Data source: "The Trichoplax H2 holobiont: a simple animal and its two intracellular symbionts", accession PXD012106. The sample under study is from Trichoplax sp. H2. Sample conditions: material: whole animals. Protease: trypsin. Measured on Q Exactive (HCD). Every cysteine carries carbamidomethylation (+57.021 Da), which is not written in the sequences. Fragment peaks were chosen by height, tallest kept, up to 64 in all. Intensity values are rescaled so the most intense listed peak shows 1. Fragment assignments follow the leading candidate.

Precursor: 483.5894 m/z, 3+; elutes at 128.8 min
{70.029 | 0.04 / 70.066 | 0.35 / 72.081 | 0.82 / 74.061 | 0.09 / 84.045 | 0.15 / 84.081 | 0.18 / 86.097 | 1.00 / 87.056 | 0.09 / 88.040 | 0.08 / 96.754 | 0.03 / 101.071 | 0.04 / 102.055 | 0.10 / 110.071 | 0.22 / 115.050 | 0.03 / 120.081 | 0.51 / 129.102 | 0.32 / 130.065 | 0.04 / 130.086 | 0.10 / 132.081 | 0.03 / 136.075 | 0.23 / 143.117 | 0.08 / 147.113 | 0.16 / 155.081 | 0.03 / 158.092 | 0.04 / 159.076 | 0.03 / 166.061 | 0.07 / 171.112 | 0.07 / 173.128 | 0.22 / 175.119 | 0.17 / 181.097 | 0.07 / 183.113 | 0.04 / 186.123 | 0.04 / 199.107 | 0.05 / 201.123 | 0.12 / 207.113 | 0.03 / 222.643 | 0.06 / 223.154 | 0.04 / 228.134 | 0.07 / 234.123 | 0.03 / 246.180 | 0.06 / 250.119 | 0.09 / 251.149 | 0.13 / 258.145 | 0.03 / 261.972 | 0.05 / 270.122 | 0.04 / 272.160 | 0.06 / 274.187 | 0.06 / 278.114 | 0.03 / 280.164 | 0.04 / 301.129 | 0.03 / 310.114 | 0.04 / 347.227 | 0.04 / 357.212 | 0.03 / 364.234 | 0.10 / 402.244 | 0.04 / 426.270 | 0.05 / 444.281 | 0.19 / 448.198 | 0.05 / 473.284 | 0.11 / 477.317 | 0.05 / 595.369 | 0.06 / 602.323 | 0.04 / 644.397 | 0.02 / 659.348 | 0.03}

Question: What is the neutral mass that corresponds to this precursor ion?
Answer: Mass (neutral) 1447.746 Da, computed as (m/z − 1.00728) × 3.

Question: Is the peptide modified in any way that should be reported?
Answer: No, none.

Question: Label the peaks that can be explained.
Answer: y1 = 147.113, y1^2+ = 74.061, y2 = 246.180, y3 = 347.227, y4 = 444.281, y4^2+ = 222.643, y6 = 644.397, b3 = 448.198, y1-H2O = 129.102, y1-NH3 = 130.086, y4-H2O = 426.270, int PT-CO = 171.112, int SL-CO = 173.128, int PT-H2O = 181.097, int SL-H2O = 183.113, int PT = 199.107, int SL = 201.123, int GSL = 258.145, int YH = 301.129, immonium P = 70.066, immonium V = 72.081, immonium K-NH3 = 84.081, immonium L/I = 86.097, immonium N = 87.056, immonium H = 110.071, immonium F = 120.081, immonium Y = 136.075

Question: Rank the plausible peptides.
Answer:
#1 FYHVNSGSLPTVK [99%]

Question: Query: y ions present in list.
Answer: y1, y2, y3, y4 and y6.